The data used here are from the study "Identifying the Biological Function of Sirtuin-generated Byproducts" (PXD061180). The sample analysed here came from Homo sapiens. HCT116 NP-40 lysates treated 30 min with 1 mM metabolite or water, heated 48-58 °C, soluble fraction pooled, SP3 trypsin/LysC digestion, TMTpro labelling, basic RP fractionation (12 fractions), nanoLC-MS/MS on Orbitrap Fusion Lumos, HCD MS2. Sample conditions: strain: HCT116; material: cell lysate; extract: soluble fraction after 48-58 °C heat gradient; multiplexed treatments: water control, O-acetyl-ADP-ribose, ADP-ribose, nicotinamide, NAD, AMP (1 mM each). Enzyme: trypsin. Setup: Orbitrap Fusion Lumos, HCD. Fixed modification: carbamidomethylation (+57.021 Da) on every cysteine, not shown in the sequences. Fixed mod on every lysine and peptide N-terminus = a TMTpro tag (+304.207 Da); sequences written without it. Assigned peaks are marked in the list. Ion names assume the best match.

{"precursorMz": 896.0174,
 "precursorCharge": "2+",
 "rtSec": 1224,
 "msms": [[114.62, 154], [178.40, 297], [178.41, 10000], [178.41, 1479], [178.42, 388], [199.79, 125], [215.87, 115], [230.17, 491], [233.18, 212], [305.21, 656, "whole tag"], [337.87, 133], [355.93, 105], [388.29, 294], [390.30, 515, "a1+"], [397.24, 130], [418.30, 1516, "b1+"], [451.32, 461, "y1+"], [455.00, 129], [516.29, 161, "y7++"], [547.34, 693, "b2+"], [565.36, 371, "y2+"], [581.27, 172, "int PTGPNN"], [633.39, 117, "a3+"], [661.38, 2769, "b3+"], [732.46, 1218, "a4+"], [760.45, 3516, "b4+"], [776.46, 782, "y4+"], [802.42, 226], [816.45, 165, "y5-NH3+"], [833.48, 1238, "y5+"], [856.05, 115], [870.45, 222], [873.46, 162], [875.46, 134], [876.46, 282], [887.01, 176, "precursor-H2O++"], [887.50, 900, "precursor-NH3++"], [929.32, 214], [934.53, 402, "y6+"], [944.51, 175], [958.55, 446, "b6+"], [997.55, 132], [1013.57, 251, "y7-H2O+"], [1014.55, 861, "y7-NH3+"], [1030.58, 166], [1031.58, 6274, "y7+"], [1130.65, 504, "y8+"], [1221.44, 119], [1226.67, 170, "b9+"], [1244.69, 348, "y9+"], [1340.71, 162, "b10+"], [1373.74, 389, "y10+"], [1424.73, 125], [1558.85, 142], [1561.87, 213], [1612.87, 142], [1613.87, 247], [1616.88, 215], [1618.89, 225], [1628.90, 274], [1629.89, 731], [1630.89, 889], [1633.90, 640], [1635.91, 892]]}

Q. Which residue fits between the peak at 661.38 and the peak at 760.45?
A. Here the gap is 99.07, a match for valine (V) with its residue mass of 99.07.

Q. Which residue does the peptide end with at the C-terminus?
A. K, that is, lysine.

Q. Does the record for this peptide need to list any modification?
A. No, none.

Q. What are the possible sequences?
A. IENVPTGPNNK (prob. 99%)

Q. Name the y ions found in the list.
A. y1, y2, y4, y5, y6, y7, y8, y9 and y10.

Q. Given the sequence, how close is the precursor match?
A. Computed m/z 896.0164, giving +1.1 ppm error.

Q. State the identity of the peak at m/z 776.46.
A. m/z 776.46 represents y4+, namely the last 4 residues (PNNK), charge 1+.

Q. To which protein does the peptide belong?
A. Peptidyl-prolyl cis-trans isomerase H (PPIH, O43447), residues 154 to 164.